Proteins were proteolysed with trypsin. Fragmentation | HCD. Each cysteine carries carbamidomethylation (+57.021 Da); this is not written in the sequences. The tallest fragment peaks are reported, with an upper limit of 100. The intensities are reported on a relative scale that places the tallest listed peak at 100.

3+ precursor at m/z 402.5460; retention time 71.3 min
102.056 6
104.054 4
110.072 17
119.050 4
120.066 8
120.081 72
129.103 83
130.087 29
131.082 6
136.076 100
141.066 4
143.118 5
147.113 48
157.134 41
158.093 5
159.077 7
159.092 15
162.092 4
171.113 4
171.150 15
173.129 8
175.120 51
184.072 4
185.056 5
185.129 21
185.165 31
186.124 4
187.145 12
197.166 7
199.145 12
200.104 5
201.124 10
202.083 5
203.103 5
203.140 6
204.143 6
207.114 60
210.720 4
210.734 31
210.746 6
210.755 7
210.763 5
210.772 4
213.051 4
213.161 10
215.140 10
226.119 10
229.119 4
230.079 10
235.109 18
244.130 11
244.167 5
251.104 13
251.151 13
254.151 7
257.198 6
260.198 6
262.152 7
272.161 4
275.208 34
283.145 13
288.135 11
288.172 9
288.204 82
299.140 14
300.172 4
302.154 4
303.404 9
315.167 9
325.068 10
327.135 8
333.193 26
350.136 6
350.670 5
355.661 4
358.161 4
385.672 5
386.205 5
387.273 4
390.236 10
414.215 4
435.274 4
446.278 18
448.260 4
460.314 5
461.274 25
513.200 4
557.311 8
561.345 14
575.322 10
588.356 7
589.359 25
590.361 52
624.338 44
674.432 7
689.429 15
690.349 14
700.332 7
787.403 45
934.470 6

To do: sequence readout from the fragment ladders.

The precursor has m/z 402.5460 and charge 3+, which gives a neutral mass of 1204.616 Da.

For the y series, read from the C-terminus and start from water plus a proton (19.018):
y1 147.113: +128.095 = K
y2 275.208: +128.095 = K
y3 390.236: +115.028 = D
y4 461.274: +71.038 = A
y5 624.338: +163.064 = Y
y6 787.403: +163.065 = Y
y7 934.470: +147.067 = F
Last y ion to MH+: 271.15 = an unassigned stretch

b ladder as read from the N-terminus, with a proton (1.007) as the base:
b2 185.129: +184.122 = a mass that would fit A + L/I
b3 272.161: +87.032 = S

Partial sequence: [184.122]SFYYADKK.

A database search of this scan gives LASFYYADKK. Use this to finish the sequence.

The gap of 184.122 is LA, calculated 184.121.
The peptide's calculated mass is 1204.613 Da.

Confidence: confident, 99%
Annotation: imm. Y (136.076), y1-H2O (129.103), imm. F (120.081), y1 (147.113), y6 (787.403), y5 (624.338), a2 (157.134), y2 (275.208), y1-NH3 (130.087), y4 (461.274), b2 (185.129), y3 (390.236), int ADK (315.167), b3-H2O (254.151), y7 (934.470), int YAD (350.136), y2-H2O (257.198), a3 (244.167), b3 (272.161), int YYAD (513.200)